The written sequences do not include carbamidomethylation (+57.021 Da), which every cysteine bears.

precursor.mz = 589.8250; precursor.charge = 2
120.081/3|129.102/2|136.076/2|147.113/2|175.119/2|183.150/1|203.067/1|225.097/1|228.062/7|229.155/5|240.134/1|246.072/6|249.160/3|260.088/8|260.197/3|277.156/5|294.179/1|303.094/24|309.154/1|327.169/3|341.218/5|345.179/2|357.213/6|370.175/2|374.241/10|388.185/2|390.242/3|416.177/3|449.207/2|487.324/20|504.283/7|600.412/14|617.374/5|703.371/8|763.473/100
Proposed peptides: {"[+43.0058]-SDGIYIINLK": "highly likely"}
Molecular formula: C53H87N13O17
Monoisotopic mass: 1177.6343 Da
Bond coverage: 8 of 9
Order not shown by the fragments: S1-D2
Fragment matches: 129.10: y1-H2O, 136.08: immonium Y, 147.11: y1, 228.06: b2-H2O, 246.07: b2, 249.16: internal IY-CO, 260.20: y2, 277.16: internal IY, 303.09: b3, 341.22: internal IIN, 357.21: y3-NH3, 374.24: y3, 388.19: a4, 390.24: internal IYI, 416.18: b4, 449.21: internal DGIY, 487.32: y4, 504.28: internal YIIN, 600.41: y5, 763.47: y6

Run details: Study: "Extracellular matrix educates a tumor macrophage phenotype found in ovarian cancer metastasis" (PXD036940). The sample comes from Homo sapiens. The study asks whether the tumor extracellular matrix directly educates tumor-associated macrophage phenotypes in ovarian cancer omental metastasis. Patient metastatic tissues were decellularized, and their ECM composition was profiled by ECM-focused proteomics; these profiles were grouped into ECM composition groups and related to disease score and immune cell counts. Monocytes were then cultured on the decellularized tissues. Recorded for this sample: clinical group: ovarian cancer metastasis; extract: ECM enrichment, urea solubilization, trypsin digest. The proteins underwent trypsin digestion. Instrument: Q Exactive.